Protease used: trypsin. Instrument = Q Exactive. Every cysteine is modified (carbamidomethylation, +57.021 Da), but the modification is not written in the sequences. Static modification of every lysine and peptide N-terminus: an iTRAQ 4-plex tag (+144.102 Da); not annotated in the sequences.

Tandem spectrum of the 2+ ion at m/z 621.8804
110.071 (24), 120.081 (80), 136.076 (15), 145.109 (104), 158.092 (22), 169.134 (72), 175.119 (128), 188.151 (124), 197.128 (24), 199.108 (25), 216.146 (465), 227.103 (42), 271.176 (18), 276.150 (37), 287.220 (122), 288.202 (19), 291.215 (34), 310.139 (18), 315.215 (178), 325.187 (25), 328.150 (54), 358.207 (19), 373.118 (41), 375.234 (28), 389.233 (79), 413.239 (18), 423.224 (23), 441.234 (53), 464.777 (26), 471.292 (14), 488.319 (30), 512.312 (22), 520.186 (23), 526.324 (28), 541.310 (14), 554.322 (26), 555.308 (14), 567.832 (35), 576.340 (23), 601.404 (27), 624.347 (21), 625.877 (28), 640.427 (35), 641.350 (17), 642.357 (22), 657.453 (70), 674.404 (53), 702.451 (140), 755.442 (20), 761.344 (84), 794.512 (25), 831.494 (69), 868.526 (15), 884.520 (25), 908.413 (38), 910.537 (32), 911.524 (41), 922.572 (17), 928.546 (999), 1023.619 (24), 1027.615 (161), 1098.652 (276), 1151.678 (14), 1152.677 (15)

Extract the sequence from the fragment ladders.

The precursor m/z of 621.8804 at charge 2+ translates to a neutral mass of 1241.746 Da.

Starting from water plus a proton (19.018), the y series reads from the C-terminus:
y1 175.119: +156.101 = R
y2 288.202: +113.083 = L/I
y3 375.234: +87.032 = S
y4 488.319: +113.085 = L/I
y5 601.404: +113.085 = L/I
y6 702.451: +101.047 = T
y7 831.494: +129.043 = E
y8 928.546: +97.052 = P
y9 1027.615: +99.069 = V
Step from the last y ion to MH+: 215.14 = A with the terminal +144.10

With a proton (1.007) as the starting point, the b ladder from the N-terminus reads:
b1 216.146: +215.139 = A with the terminal +144.10
b2 315.215: +99.069 = V
b4 541.310: +226.095 = a gap (could be E + P, in either order)
b5 642.357: +101.047 = T
b6 755.442: +113.085 = L/I
b7 868.526: +113.084 = L/I
Gap from the last b ion to MH+ - H2O: 356.22 = a gap, not read here

The peptide in the match is AVPETLLSLR, at 1241.747 Da by calculation. The steps do not tell L from I, so the letters chosen there are not shown by the ladders.

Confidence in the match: almost certain
Peak identities: 928.55 -> y8; 216.15 -> b1; 315.22 -> b2; 1027.62 -> y9; 702.45 -> y6; 175.12 -> y1; 188.15 -> a1; 287.22 -> a2; 145.11 -> cleaved tag; 169.13 -> int(VP-28); 831.49 -> y7; 328.15 -> int(PET); 441.23 -> int(PETL); 227.10 -> int(PE); 911.52 -> y8-17; 910.54 -> y8-18; 488.32 -> y4; 375.23 -> y3; 601.40 -> y5; 464.78 -> y8^2; 554.32 -> int(PETLL); 199.11 -> int(PE-28); 197.13 -> int(VP); 642.36 -> b5; 158.09 -> y1-17; 624.35 -> b5-18; 755.44 -> b6; 288.20 -> y2; 358.21 -> y3-17; 271.18 -> y2-17; 310.14 -> int(PET-18); 641.35 -> int(PETLLS); 868.53 -> b7; 471.29 -> y4-17; 541.31 -> b4